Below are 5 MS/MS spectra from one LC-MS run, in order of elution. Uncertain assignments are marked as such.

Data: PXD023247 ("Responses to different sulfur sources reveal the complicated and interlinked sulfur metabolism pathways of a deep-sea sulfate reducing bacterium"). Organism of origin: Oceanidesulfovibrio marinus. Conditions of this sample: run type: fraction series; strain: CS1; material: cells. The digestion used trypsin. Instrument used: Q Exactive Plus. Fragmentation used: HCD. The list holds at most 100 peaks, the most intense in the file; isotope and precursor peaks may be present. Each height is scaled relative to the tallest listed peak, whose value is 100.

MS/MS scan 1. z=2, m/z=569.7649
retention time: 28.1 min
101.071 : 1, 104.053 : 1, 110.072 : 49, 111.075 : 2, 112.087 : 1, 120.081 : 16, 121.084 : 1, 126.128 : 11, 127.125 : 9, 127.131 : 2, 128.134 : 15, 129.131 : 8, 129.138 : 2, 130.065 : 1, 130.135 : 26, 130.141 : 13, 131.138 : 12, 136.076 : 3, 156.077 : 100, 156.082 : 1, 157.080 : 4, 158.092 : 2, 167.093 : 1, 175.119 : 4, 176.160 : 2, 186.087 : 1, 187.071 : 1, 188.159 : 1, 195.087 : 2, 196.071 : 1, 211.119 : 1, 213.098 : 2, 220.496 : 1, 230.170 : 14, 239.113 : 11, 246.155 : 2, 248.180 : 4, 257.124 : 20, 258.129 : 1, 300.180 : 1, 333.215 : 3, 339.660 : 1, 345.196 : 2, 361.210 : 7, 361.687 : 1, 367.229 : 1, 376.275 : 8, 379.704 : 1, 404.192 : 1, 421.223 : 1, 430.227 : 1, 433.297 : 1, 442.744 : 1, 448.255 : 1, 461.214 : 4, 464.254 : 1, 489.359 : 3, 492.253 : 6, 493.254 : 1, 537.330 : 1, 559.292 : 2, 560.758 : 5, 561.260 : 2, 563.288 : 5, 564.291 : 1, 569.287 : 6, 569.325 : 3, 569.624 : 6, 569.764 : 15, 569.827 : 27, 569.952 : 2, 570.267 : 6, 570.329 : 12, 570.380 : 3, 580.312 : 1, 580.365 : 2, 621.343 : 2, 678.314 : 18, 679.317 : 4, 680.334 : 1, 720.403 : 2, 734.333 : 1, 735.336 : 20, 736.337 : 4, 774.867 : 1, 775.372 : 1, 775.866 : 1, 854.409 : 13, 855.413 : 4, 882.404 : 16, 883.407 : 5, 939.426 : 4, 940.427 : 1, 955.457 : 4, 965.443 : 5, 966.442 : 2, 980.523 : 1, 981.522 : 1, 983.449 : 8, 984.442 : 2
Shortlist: {"(tmt)-MMADGFTH": "near certain, 99%"}
Peak assignments: y(1) (156.077) | Imm-H (110.072) | tag reporter (130.135) | b(5) (735.336) | y(2) (257.124) | b(4) (678.314) | Imm-F (120.081) | b(6) (882.404) | tag reporter (128.134) | precursor++ (569.764) | intact tag (230.170) | a(6) (854.409) | tag reporter (130.141) | tag reporter (131.138) | y(2)-H2O (239.113) | tag reporter (126.128) | tag reporter (127.125) | tag reporter (129.131) | b(7) (983.449) | b(1) (361.210) | b(2) (492.253) | precursor++ M+1 (570.267) | b(6) M+1 (883.407) | precursor-H2O++ (560.758) | b(3) (563.288) | b(7)-H2O (965.443) | b(5) M+1 (736.337) | a(6) M+1 (855.413) | y(4) (461.214) | y(1) M+1 (157.080) | a(7) (955.457) | b(4) M+1 (679.317) | a(1) (333.215) | Imm-H M+1 (111.075) | precursor-H2O++ M+1 (561.260) | tag reporter (129.138) | b(7)-H2O M+1 (966.442) | tag reporter (127.131) | b(3) M+1 (564.291) | y(2) M+1 (258.129) | a(2) (464.254) | y(3) (404.192) | Imm-M (104.053) | int(AD) (187.071) | b(2) M+1 (493.254) | Imm-F M+1 (121.084)

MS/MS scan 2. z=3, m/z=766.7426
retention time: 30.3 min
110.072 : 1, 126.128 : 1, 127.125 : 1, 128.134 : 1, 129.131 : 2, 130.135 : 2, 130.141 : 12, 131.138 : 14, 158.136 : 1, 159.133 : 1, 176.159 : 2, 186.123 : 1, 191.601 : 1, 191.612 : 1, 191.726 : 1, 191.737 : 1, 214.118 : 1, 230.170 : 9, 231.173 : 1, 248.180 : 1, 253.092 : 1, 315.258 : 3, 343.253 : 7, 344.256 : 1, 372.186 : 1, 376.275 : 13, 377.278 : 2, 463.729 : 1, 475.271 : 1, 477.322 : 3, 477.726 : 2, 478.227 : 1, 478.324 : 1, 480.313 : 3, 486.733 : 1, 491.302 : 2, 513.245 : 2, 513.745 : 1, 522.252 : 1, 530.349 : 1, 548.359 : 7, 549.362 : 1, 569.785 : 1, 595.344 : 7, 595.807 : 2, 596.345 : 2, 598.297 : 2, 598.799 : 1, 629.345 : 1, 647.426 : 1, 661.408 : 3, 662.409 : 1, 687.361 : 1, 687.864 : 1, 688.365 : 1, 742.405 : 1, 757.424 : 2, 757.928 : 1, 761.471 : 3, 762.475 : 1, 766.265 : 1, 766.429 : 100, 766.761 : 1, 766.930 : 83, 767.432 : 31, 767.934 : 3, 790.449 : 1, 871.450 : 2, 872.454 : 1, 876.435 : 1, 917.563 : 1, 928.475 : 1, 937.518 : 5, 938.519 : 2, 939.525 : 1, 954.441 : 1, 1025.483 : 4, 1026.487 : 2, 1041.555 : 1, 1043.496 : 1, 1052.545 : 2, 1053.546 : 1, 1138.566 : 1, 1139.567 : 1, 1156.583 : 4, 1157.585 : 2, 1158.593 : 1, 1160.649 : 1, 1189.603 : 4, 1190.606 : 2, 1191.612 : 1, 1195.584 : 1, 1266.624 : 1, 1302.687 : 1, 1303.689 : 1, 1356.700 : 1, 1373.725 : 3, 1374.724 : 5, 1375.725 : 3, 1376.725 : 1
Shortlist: no reliable match

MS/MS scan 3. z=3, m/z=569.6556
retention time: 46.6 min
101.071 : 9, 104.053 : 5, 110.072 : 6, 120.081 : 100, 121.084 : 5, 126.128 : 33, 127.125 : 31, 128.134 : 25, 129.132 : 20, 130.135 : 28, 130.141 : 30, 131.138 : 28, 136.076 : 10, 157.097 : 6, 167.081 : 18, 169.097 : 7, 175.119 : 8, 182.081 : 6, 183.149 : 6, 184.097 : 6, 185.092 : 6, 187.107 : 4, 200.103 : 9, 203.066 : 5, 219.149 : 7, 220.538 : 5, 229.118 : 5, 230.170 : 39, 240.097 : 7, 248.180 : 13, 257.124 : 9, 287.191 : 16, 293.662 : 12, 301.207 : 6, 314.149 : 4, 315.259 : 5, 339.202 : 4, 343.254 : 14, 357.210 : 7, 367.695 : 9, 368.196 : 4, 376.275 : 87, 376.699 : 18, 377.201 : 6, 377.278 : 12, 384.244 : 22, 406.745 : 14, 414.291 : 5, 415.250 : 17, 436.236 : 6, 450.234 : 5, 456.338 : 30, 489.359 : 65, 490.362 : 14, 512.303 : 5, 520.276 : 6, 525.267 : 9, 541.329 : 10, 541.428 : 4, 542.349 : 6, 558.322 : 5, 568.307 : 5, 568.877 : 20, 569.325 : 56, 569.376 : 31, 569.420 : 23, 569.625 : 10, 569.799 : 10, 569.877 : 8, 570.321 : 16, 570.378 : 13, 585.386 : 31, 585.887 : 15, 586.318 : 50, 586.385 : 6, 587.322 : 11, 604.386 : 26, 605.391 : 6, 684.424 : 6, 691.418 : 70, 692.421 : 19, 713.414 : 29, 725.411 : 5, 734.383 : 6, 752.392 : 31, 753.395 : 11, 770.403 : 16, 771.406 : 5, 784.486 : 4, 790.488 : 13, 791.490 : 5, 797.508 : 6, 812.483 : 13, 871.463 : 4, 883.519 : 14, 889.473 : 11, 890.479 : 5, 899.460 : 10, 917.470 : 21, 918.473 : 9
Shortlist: {"(tmt)-GPW(ox)PSFVSDIK(tmt)": "likely, 75%", "none of these": "long shot, 25%"}
Peak assignments: Imm-F (120.081) | y(1) (376.275) | y(4) (691.418) | y(2) (489.359) | b(3) (586.318) | intact tag (230.170) | tag reporter (126.128) | b(5)-H2O (752.392) | tag reporter (127.125) | tag reporter (130.141) | tag reporter (131.138) | tag reporter (130.135) | y(3) (604.386) | tag reporter (128.134) | b(2) (384.244) | b(6) (917.470) | tag reporter (129.132) | y(4) M+1 (692.421) | int(PS-H2O) (167.081) | b(5) (770.403) | b(1) (287.191) | y(2) M+1 (490.362) | y(5) (790.488) | y(1) M+1 (377.278) | b(5)-H2O M+1 (753.395) | a(6) (889.473) | b(3) M+1 (587.322) | b(6)-H2O (899.460) | b(6) M+1 (918.473) | int(VS-H2O) (169.097) | int(PS-CO) (157.097) | int(PS) (185.092) | y(3) M+1 (605.391) | a(6) M+1 (890.479) | y(5) M+1 (791.490) | int(SD) (203.066) | Imm-F M+1 (121.084) | a(3) (558.322) | int(DI) (229.118) | b(5) M+1 (771.406) | int(VS) (187.107)

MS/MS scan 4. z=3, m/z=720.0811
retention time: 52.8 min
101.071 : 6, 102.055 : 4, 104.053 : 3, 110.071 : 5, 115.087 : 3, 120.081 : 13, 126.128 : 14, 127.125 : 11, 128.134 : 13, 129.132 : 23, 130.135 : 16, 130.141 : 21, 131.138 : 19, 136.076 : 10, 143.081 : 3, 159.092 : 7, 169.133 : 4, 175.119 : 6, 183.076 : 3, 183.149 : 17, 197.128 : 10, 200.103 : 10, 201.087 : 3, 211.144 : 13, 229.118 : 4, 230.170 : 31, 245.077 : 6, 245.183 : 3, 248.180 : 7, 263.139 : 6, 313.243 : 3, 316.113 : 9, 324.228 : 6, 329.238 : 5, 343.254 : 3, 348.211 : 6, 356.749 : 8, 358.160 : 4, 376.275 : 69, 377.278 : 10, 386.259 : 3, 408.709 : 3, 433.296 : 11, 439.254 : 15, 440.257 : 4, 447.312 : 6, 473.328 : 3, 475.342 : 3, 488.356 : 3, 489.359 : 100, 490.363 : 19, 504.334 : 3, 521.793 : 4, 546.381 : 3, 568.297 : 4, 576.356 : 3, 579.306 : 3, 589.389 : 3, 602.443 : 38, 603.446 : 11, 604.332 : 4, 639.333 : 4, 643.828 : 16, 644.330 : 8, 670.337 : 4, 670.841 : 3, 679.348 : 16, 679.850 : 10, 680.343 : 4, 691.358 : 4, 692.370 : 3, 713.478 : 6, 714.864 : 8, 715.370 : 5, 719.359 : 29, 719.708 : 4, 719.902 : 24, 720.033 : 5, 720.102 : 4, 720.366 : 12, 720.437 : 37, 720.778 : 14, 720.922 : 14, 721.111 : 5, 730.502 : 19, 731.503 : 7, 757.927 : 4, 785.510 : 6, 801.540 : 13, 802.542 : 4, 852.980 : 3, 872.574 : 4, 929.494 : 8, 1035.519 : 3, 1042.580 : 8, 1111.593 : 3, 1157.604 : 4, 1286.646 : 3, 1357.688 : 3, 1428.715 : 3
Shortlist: {"DDMK(tmt)PILDEAAQIIK(tmt)": "near certain, 99%"}
Peak assignments: y(2) (489.359) | y(1) (376.275) | y(3) (602.443) | intact tag (230.170) | tag reporter (129.132) | tag reporter (130.141) | y(2) M+1 (490.363) | y(4) (730.502) | tag reporter (131.138) | int(PI-CO) (183.149) | b(9)++ (643.828) | tag reporter (130.135) | b(10)++ (679.348) | int(PILD) (439.254) | tag reporter (126.128) | int(PI) (211.144) | tag reporter (128.134) | y(5) (801.540) | tag reporter (127.125) | y(3) M+1 (603.446) | b(10)++ M+1 (679.850) | int(AQ) (200.103) | y(1) M+1 (377.278) | int(DEA) (316.113) | b(6) (929.494) | b(9)++ M+1 (644.330) | b(7) (1042.580) | b(11)++ (714.864) | y(4) M+1 (731.503) | y(4)-NH3 (713.478) | int(DE) (245.077) | Imm-Q (101.071) | int(PIL) (324.228) | b(11)++ M+1 (715.370) | y(6) (872.574) | int(LD) (229.118) | int(PILDEA) (639.333) | int(PILDE) (568.297) | int(DMK(tmt)) (604.332) | Imm-E (102.055) | y(5) M+1 (802.542) | int(PILD) M+1 (440.257) | b(7)++ (521.793) | int(LDE) (358.160) | b(8) (1157.604) | b(10)-H2O++ (670.337) | b(8)++ (579.306) | Imm-M (104.053) | b(5)++ (408.709) | b(10)-H2O++ M+1 (670.841) | int(EA-H2O) (183.076) | int(AA-CO) (115.087) | y(2)++ (245.183) | b(9) (1286.646) | b(10) (1357.688) | int(AA) (143.081) | b(11) (1428.715) | int(EA) (201.087)

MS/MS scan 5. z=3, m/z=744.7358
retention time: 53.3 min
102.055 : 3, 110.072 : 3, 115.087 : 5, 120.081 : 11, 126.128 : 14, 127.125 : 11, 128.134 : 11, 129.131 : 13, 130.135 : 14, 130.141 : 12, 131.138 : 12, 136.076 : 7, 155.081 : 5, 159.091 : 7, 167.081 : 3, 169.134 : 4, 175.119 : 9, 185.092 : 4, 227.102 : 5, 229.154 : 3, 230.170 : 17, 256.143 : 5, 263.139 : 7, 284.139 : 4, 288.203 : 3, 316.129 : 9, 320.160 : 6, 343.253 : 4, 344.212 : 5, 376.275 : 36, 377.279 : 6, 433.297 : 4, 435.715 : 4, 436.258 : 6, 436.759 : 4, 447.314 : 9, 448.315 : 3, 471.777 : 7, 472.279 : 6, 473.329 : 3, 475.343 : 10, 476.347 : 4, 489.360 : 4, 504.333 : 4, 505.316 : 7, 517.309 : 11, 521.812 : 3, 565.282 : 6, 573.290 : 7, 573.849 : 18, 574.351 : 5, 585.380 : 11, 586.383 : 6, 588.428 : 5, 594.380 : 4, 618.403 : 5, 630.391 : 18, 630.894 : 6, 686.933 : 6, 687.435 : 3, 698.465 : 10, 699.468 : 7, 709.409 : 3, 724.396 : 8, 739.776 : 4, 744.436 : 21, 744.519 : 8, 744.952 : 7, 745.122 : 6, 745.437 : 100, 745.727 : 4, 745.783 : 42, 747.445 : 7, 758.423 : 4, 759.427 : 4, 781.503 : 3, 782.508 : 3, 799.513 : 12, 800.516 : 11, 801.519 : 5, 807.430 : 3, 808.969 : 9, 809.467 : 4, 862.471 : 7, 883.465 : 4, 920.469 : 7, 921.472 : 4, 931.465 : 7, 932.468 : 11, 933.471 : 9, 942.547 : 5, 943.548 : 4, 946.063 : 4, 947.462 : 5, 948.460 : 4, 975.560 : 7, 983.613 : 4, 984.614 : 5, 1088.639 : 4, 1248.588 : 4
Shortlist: {"(tmt)-DPMPEAVDAIN(deam)MQLVK(tmt) picked at isotope +2": "toss-up, 50%", "(tmt)-DPMPEAVDAINMQ(deam)LVK(tmt) picked at isotope +2": "long shot, 10%", "none of these": "toss-up, 40%"}
Peak assignments (top candidate): y(1) (376.275) | intact tag (230.170) | tag reporter (126.128) | tag reporter (130.135) | tag reporter (129.131) | tag reporter (131.138) | tag reporter (130.141) | tag reporter (128.134) | tag reporter (127.125) | y(2) (475.343) | b(3) (573.290) | y(1) M+1 (377.279) | y(3) (588.428) | y(2) M+1 (476.347) | Imm-E (102.055)